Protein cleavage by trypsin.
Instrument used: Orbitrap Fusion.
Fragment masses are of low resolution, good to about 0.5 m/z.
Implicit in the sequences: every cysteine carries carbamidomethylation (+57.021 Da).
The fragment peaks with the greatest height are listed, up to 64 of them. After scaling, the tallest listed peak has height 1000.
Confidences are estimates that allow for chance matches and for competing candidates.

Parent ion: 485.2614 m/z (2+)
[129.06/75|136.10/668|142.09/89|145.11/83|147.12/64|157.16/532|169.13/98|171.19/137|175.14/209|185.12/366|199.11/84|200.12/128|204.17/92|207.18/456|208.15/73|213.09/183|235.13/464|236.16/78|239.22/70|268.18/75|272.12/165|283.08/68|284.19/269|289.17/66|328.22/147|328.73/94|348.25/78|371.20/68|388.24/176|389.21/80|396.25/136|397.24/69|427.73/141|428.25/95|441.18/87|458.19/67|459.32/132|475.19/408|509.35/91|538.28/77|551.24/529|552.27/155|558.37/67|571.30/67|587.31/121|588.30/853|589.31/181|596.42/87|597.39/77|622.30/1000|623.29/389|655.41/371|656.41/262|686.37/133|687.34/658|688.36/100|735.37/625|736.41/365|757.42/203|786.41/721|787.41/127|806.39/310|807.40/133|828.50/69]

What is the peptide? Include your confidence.
YAIAYVNR
How sure: almost certain, 99%
Close rivals: none

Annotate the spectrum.
y5 at 622.30, y6 at 735.37, y1-18 at 157.16, y4 at 551.24, b2 at 235.13, a2 at 207.18, y5 isotope at 623.29, y6 isotope at 736.41, y7 at 806.39, y1 at 175.14, y3 at 388.24, y2-17 at 272.12, y4 isotope at 552.27, y7 isotope at 807.40, b3 at 348.25, y3-17 at 371.20, y2 at 289.17

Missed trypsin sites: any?
No missed sites.

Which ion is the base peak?
m/z 622.30 = y5; the last 5 residues (AYVNR), charge 1+.

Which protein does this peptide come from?
Transaldolase (Tery_0519, Q118V2), residues 125 to 132.

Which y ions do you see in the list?
y1, y2, y3, y4, y5, y6 and y7.